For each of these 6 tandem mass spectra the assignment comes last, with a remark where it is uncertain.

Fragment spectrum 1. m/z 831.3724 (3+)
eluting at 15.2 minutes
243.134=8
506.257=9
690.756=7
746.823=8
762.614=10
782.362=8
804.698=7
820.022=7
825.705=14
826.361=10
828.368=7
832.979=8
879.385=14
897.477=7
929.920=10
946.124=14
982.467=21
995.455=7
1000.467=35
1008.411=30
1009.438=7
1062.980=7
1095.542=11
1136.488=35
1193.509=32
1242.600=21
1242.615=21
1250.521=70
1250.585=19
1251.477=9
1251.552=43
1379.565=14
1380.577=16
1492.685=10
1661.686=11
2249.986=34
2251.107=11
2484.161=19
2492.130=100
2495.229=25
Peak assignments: 243.134: b2, 506.257: y6, 746.823: y15(2+), 782.362: y8, 825.705: precursor-NH3(3+), 879.385: y9, 982.467: b8-H2O, 1000.467: b8, 1008.411: y10, 1095.542: b9-H2O, 1136.488: y11, 1193.509: y12, 1242.600: b10, 1250.521: y13, 1379.565: y14, 1380.577: y14+i, 2249.986: y21
Suggested sequence: EIETYHNLLEGGQED(-18.01)FESSGAGK - very weak, 35%

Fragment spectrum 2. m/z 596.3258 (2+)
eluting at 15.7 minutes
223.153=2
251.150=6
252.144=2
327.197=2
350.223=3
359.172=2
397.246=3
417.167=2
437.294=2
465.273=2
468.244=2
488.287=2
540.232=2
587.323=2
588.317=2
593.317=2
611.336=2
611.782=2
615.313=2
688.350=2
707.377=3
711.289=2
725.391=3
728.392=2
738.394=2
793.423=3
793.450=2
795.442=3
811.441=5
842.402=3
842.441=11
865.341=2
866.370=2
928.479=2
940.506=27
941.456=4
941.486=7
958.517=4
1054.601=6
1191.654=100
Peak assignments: 223.153: a2, 251.150: b2, 350.223: b3, 468.244: y4, 587.323: precursor-H2O(2+), 615.313: y5, 707.377: b6-NH3, 728.392: y6, 793.423: b7-H2O, 811.441: b7, 842.441: y7, 940.506: b8-H2O, 941.486: b8-NH3, 958.517: b8, 1054.601: y9, 1191.654: precursor
Suggested sequence: HIVNLFSFSK - very strong, 99%
Modified residues: none
Molecular formula: C57H86N14O14
Theoretical neutral mass: 1190.6448 Da
Mass error: -6.5 ppm

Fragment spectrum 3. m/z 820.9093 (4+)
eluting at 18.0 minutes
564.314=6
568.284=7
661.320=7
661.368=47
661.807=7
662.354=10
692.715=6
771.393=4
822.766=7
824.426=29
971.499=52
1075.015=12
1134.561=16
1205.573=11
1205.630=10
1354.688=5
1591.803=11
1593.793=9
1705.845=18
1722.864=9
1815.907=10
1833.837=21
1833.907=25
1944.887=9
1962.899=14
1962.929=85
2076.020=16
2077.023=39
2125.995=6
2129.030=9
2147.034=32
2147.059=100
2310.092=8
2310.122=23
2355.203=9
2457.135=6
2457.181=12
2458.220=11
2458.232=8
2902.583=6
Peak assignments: 564.314: y4, 661.368: y5, 661.807: b11(2+), 824.426: y6, 971.499: y7, 1134.561: y8, 1591.803: b14, 1705.845: b15, 1815.907: b16-H2O, 1833.907: b16, 1962.929: b17, 2076.020: b18, 2129.030: b19-H2O, 2147.059: b19, 2310.122: b20, 2457.181: b21
Suggested sequence: (+57.02)-EGIHAQQKEPM(+15.99)IGVNQELAYFYPELFR - very weak, 15% or EGIH(+57.02)AQQKEPM(+15.99)IGVNQELAYFYPELFR - very weak, 5% or EGIHAQQK(+57.02)EPM(+15.99)IGVNQELAYFYPELFR - very weak, 5%
Positional isomers that this scan does not fully resolve.

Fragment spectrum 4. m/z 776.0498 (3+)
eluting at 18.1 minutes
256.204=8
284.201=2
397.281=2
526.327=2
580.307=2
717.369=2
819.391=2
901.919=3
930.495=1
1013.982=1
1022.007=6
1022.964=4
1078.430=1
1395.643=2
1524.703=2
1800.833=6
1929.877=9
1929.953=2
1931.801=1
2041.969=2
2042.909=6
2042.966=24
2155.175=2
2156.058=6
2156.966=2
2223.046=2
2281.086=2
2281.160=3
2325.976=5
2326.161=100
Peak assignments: 256.204: a2, 284.201: b2, 397.281: b3, 526.327: b4, 580.307: y4, 717.369: y5, 819.391: y12(2+), 1022.007: y15(2+), 1395.643: y10, 1524.703: y11, 1800.833: y13, 1929.877: y14, 2042.966: y15, 2156.058: y16, 2326.161: precursor
Suggested sequence: (+57.02)-LLLEYLEEKYEEHLYER - strong, 85%
Modified residues: carbamidomethylation on the N-terminus
Molecular formula: C107H160N24O34
Theoretical neutral mass: 2325.1529 Da
Mass error: -10.9 ppm

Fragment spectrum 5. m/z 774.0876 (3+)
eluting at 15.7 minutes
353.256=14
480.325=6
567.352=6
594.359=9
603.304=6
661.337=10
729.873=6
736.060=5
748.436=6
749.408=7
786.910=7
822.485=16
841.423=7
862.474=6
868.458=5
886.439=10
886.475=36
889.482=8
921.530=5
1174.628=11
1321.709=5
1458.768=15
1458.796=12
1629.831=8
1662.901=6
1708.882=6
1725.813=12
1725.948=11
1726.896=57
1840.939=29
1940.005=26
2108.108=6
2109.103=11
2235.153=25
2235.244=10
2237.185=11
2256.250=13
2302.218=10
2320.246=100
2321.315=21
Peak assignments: 480.325: b5, 594.359: b6, 661.337: y5, 748.436: b8, 786.910: y14(2+), 822.485: y7-CH4SO, 862.474: b9, 868.458: y7-H2O, 886.475: y7, 1174.628: b13, 1321.709: b14, 1458.768: y13, 1629.831: y15, 1662.901: y16-CH4SO, 1708.882: y16-H2O, 1726.896: y16, 1840.939: y17, 1940.005: y18, 2108.108: y20, 2109.103: y20+i, 2320.246: precursor
Suggested sequence: LVS(-18.01)VVNPGNPSGAFIPKPM(+15.99)LER - strong, 85%
Modified residues: dehydration on S3 and oxidation on M19
Molecular formula: C105H170N28O29S
Theoretical neutral mass: 2319.2409 Da
Mass error: +0.0 ppm

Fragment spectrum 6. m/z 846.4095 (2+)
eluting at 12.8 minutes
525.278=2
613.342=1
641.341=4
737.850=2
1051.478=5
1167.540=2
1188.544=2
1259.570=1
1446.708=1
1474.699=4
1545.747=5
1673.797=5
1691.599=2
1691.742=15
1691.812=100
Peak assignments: 525.278: y5, 613.342: a6, 641.341: b6, 737.850: b14(2+), 1051.478: y10, 1167.540: b11, 1188.544: y11, 1259.570: y12, 1446.708: a14, 1474.699: b14, 1545.747: b15, 1691.812: precursor
Suggested sequence: VGYIAHPNEADGLHAQ - strong, 90%
Modified residues: none
Molecular formula: C74H110N22O24
Theoretical neutral mass: 1690.8063 Da
Mass error: -1.1 ppm

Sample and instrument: This one is from Oryza sativa. Proteolysis was carried out with trypsin. Fragmentation by CID; spectra measured on autoflex.